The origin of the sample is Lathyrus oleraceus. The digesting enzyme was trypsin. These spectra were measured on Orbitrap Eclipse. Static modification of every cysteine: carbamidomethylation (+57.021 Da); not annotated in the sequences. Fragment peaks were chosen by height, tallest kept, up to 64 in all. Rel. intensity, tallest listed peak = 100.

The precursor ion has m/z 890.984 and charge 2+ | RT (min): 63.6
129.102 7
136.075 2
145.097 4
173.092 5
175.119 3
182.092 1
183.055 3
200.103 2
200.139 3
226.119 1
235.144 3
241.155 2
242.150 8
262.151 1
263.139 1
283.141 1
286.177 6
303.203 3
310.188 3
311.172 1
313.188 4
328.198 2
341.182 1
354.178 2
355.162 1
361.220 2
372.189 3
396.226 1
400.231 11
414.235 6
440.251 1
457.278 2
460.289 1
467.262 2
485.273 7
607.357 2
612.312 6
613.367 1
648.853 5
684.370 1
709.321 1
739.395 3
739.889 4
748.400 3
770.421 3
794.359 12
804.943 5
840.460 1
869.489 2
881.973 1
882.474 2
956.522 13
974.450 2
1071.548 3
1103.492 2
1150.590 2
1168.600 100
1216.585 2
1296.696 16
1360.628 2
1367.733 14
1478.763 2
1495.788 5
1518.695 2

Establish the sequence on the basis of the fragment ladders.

The neutral mass calculated from the precursor m/z 890.984 and charge 2+ is 1779.953 Da.

y series, C-terminal end first, starting from the mass of water plus a proton (19.018):
y1 175.119: +156.101 = R
y2 262.151: +87.032 = S
y3 361.220: +99.069 = V
y4 460.289: +99.069 = V
y5 607.357: +147.068 = F
y6 770.421: +163.064 = Y
y7 869.489: +99.068 = V
y8 956.522: +87.033 = S
y9 1071.548: +115.026 = D
y10 1168.600: +97.052 = P
y11 1296.696: +128.096 = K
y12 1367.733: +71.037 = A
y13 1495.788: +128.055 = Q
Final y -> MH+: 285.17 = a gap, left open

b series from the N-terminal end, starting value H+ (1.007):
b2 173.092: +172.085 = a gap that may be A + T (this step gives no order)
b3 286.177: +113.085 = L/I
b4 414.235: +128.058 = Q
b5 485.273: +71.038 = A
b6 613.367: +128.094 = K

Putting the steps together: [172.085]LQAKPDSVYFVVSR. This is not a full sequence. L stands for leucine or isoleucine, which have the same mass.

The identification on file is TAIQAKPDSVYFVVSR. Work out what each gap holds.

Gap 172.085 -> TA (172.085)
Calculated mass 1779.952 Da; observed 1779.953 Da.

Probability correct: 99%
Peak assignments: 136.075 = imm Y; 145.097 = a(2)+; 173.092 = b(2)+; 175.119 = y(1)+; 200.103 = internal-QA; 200.139 = internal-AK; 235.144 = internal-VY-CO; 242.150 = internal-IQ; 262.151 = y(2)+; 263.139 = internal-VY; 286.177 = b(3)+; 313.188 = internal-AIQ; 328.198 = internal-QAK; 341.182 = internal-KPD; 361.220 = y(3)+; 396.226 = b(4)-H2O+; 414.235 = b(4)+; 457.278 = a(5)+; 460.289 = y(4)+; 467.262 = b(5)-H2O+; 485.273 = b(5)+; 607.357 = y(5)+; 613.367 = b(6)+; 648.853 = y(11)++; 684.370 = y(12)++; 709.321 = internal-PDSVYF; 739.395 = y(13)-H2O++; 739.889 = y(13)-NH3++; 748.400 = y(13)++; 770.421 = y(6)+; 804.943 = y(14)++; 840.460 = y(15)++; 869.489 = y(7)+; 881.973 = precursor-H2O++; 882.474 = precursor-NH3++; 956.522 = y(8)+; 1071.548 = y(9)+; 1150.590 = y(10)-H2O+; 1168.600 = y(10)+; 1296.696 = y(11)+; 1367.733 = y(12)+; 1478.763 = y(13)-NH3+; 1495.788 = y(13)+